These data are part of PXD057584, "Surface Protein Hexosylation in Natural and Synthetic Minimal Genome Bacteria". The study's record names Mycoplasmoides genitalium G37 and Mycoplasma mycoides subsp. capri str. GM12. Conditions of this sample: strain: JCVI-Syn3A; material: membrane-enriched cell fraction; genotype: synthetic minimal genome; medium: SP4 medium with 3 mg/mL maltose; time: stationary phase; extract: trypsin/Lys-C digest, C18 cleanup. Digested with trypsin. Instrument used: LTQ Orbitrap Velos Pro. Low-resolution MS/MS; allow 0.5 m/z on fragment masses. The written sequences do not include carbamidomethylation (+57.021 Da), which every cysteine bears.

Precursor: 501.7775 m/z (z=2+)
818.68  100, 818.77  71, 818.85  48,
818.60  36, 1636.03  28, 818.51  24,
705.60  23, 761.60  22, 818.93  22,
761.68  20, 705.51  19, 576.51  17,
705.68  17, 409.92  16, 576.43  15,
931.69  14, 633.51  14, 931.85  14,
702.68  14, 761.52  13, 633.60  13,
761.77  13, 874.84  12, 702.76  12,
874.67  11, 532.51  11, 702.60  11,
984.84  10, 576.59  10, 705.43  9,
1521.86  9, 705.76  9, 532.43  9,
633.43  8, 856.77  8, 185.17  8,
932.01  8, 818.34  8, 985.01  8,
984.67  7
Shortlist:
* AILEAAEASK [0.90]
Elemental formula: C43H75N11O16
Error: +1.1 ppm
Intensity explained: 25%
Bonds covered: 5 of 9
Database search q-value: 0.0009
Measured neutral mass: 1001.540 Da
Order not shown by the fragments: A5-S9
Peak identities:
818.68 → y8
705.60 → y7
576.51 → y6
409.92 → y8^2
931.69 → y9
856.77 → b9
185.17 → b2